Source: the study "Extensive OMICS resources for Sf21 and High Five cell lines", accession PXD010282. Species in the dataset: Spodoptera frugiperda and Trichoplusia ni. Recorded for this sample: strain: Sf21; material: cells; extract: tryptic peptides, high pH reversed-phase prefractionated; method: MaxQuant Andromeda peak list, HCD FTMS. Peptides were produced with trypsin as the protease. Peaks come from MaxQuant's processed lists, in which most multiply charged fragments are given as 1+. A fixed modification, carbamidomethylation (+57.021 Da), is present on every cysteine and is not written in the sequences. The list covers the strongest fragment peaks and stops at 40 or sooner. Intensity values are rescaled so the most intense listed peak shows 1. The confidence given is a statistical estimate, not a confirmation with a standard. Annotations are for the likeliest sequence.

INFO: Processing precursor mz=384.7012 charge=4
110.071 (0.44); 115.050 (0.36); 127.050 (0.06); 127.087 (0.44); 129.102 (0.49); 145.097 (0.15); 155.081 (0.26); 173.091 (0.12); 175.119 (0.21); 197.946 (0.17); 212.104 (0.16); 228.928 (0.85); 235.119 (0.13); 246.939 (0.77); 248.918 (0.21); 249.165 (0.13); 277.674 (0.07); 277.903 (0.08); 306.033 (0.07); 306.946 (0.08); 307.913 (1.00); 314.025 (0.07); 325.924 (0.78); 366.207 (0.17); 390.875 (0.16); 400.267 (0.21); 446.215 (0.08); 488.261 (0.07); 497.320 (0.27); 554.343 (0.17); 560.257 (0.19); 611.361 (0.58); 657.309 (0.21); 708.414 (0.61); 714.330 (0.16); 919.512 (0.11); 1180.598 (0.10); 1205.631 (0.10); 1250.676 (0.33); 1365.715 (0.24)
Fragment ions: y1 +R at 175.119 | y3 +PK at 400.267 | y4 +P at 497.320 | y4++ at 249.165 | y5 +G at 554.343 | y5++ at 277.674 | y6 +G at 611.361 | y7 +P at 708.414 | y10 +PGG at 919.512 | y13+++ +HGG at 390.875 | b2 +GG at 115.050 | b7 at 560.257 | b9 +GP at 714.330 | int GGP at 212.104 | int PPHGG at 446.215 | immonium H at 110.071
Likeliest peptide: GGGPPHGGPGGPGGPPKR, 99%
Chemical formula: C66H102N24O19
Calculated monoisotopic mass: 1534.7753 Da
Precursor mass error: +0.3 ppm
Intensity explained: 36%
Bond coverage: 11 of 17
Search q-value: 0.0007
Measured neutral mass: 1534.776 Da
Residues the ladder does not order: G3-P5, H6-G7, P16-K17